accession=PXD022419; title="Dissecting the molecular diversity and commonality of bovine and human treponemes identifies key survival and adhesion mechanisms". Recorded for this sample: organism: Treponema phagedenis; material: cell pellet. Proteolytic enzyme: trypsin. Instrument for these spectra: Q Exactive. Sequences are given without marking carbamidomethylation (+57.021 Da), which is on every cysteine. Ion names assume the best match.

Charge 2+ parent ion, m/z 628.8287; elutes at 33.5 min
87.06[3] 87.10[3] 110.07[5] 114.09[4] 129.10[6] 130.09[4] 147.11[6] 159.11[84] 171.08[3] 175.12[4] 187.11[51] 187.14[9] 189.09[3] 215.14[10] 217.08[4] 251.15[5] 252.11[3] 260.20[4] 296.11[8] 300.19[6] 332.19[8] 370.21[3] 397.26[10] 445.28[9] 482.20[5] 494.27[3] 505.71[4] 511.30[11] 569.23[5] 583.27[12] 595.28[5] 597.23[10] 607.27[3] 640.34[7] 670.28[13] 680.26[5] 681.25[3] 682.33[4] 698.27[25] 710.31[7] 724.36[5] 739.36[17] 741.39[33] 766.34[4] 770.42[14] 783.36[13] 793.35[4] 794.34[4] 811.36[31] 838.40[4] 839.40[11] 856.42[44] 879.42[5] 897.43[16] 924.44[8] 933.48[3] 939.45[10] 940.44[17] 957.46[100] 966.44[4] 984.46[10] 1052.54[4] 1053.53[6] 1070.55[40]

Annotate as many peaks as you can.
y8 957.46, a2 159.11, b2 187.11, y7 856.42, y9 1070.55, y6 741.39, y8-NH3 940.44, y4 511.30, IT internal 215.14, y8-H2O 939.45, y3 397.26, IT-CO internal 187.14, y5 640.34, y1 147.11, b3 300.19, y9-NH3 1053.53, y1-H2O 129.10, HI internal 251.15, TENH internal 482.20, y6-NH3 724.36, H immonium 110.07, y7-H2O 838.40, y2 260.20, TD internal 217.08, y9-H2O 1052.54, y1-NH3 130.09, y4-NH3 494.27, NH internal 252.11, N immonium 87.06, TD-CO internal 189.09

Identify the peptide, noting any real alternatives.
SVITDTENHIK (almost certain, 99%)

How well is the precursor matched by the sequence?
Referenced to the computed m/z of 628.8277, the error is +1.6 ppm.